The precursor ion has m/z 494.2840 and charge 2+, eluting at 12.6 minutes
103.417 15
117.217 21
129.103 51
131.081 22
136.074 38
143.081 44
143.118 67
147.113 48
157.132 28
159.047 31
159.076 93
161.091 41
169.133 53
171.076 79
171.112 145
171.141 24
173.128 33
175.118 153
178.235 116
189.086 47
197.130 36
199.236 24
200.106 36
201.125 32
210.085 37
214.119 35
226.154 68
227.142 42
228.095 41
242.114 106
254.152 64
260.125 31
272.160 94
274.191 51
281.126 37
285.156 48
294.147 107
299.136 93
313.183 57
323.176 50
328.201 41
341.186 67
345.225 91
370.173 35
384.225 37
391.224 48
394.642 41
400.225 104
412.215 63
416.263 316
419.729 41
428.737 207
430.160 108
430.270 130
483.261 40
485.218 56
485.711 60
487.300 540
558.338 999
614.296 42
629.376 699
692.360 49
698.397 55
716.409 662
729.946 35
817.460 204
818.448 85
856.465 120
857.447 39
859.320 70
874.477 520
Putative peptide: LGTSAAAAAVR
Match confidence: near certain, 99%
Also possible: none
Modifications: none | Monoisotopic mass: 986.5509 Da | Bonds covered: 10 of 10 | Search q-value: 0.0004
Interpreted peaks: 558.34 (y6), 629.38 (y7), 716.41 (y8), 487.30 (y5), 874.48 (y10), 416.26 (y4), 428.74 (y10-H2O(2+)), 817.46 (y9), 175.12 (y1), 171.11 (b2), 856.47 (y10-H2O), 242.11 (int(TSA-H2O)), 400.23 (y9-H2O(2+)), 272.16 (b3), 159.08 (int(GT)), 345.23 (y3), 171.08 (int(TS-H2O)), 341.19 (b4-H2O), 143.12 (a2), 254.15 (b3-H2O), 412.22 (b5-H2O), 698.40 (y8-H2O), 274.19 (y2), 285.16 (int(AAAA)), 189.09 (int(TS)), 143.08 (int(AA)), 161.09 (int(TS-CO)), 328.20 (y3-NH3), 483.26 (b6-H2O), 857.45 (y10-NH3), 214.12 (int(AAA)), 260.13 (int(TSA)), 131.08 (int(GT-CO))

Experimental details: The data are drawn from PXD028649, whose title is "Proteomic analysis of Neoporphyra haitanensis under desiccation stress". Taxon: Pyropia haitanensis. The sample: material: thalli; treatment: desiccation to 5% relative water content. Peptides were produced with trypsin as the protease. Data were collected with HCD fragmentation on Orbitrap Fusion Lumos.